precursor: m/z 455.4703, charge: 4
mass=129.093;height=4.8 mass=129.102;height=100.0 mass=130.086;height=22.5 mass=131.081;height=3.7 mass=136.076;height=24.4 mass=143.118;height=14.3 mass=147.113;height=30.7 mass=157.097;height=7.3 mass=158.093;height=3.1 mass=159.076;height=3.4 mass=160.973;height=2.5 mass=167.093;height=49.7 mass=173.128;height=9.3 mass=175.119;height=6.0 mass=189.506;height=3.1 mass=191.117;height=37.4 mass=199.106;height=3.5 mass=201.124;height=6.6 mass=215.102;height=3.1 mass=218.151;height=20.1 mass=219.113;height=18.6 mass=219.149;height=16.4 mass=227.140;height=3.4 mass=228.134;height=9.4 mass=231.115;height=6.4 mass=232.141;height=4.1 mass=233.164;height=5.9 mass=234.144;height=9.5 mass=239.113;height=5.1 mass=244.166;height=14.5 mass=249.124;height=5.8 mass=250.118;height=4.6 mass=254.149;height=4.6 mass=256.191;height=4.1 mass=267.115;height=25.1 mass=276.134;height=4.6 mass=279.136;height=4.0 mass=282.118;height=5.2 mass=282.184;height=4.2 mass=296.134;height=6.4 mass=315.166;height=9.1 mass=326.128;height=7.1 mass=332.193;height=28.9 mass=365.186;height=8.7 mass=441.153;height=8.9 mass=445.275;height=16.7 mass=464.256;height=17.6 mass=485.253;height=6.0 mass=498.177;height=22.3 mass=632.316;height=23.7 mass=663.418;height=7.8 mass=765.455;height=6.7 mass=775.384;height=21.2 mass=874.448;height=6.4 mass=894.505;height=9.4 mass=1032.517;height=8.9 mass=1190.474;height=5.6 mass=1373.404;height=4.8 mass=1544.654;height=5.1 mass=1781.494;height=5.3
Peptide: [+57.0215]-HMDGFGSHTFSLINAK (prob. 35%)
Observed mass: 1817.852 Da
Peak assignments: 129.102 is y1-H2O, 167.093 is a1, 147.113 is y1, 332.193 is y3, 130.086 is y1-NH3, 498.177 is b4, 218.151 is y2, 445.275 is y4, 315.166 is y3-NH3, 441.153 is b3, 326.128 is b2, 201.124 is y2-NH3, 282.118 is GSH internal

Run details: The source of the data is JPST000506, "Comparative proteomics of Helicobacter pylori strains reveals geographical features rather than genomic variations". Sample details: organism: Helicobacter pylori. Enzymatic digestion was performed using trypsin.